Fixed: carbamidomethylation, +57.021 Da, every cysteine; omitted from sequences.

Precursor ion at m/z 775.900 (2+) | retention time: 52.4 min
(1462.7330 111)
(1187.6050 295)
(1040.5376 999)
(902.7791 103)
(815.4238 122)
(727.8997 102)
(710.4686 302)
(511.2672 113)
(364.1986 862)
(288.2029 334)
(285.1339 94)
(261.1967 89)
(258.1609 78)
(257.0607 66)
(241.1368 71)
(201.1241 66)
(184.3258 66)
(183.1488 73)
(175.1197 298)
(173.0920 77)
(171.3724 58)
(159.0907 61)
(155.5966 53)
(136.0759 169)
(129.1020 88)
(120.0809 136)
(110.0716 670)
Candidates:
* [+42.0106]-AIHFPQPLSDDIR: fairly high, 90%
Molecular formula: C70H107N19O21
Calculated monoisotopic mass: 1549.7889 Da
Explained intensity: 72%
Bonds covered: 5 of 12
From protein: Glucokinase regulatory protein (GCKR, Q14397)
Residues whose order the peaks leave open: A1-H3, P5-Q6, P7-D11
Fragment annotation: H immonium at 110.0716 | F immonium at 120.0809 | y1+ at 175.1197 | int LS at 201.1241 | int HF at 285.1339 | y2+ at 288.2029 | b3+ at 364.1986 | b4+ at 511.2672 | y7+ at 815.4238 | y9+ at 1040.5376 | y10+ at 1187.6050

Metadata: Origin (species): Homo sapiens. Proteins were digested with trypsin. Fragmentation used: HCD.